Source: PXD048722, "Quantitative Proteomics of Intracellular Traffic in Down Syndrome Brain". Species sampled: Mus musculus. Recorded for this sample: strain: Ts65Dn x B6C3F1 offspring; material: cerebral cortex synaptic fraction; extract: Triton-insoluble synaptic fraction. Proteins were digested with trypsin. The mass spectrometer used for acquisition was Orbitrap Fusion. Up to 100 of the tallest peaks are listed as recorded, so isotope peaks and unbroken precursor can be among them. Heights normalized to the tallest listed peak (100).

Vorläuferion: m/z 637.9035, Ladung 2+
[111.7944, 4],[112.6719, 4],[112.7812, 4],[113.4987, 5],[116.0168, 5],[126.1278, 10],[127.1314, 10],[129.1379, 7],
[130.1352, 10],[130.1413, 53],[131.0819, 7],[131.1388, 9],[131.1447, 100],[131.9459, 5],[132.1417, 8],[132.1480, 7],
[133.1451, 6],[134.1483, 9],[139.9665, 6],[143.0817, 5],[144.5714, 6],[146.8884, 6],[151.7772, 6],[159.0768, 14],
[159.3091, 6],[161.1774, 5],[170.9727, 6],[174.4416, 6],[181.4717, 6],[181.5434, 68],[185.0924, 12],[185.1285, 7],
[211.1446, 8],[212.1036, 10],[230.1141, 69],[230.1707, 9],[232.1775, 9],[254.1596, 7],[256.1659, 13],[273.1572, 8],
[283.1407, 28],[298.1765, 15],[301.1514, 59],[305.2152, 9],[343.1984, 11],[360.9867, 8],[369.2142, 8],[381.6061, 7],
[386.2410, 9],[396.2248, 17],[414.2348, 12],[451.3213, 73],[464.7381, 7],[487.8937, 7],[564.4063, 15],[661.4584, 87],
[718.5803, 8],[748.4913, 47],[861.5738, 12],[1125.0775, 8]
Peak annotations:
reporter ion	126.13
reporter ion	127.13
reporter ion	129.14
reporter ion	130.14
reporter ion	130.14
reporter ion	131.14
reporter ion	131.14
reporter ion	132.14
reporter ion	132.15
reporter ion	133.15
reporter ion	134.15
AA internal	143.08
b_2	159.08
SP internal	185.09
AL internal	185.13
PI internal	211.14
b_3-18	212.10
b_3	230.11
AAL internal	256.17
a_4	273.16
b_4-18	283.14
LSP internal	298.18
b_4	301.15
cleaved tag	305.22
a_5	386.24
b_5-18	396.22
b_5	414.23
y_1	451.32
y_2	564.41
y_3	661.46
y_4	748.49
y_5	861.57
Plausible peptides:
#1 SAAALLSPIK(tmtpro) (prob. 0.99)
PTMs: a TMTpro tag on K10
Chemical formula: C52[13C]7H104N12[15N]2O16
Theoretical neutral mass: 1273.7930 Da
Precursor error: -0.5 ppm
From protein: 480-kDa ankyrinG (Ank3, W6PPR4)
Protein positions: 1847-1856
Organism: Mus musculus
Neutral mass: 1273.792 Da
Order taken from the database: S1-A2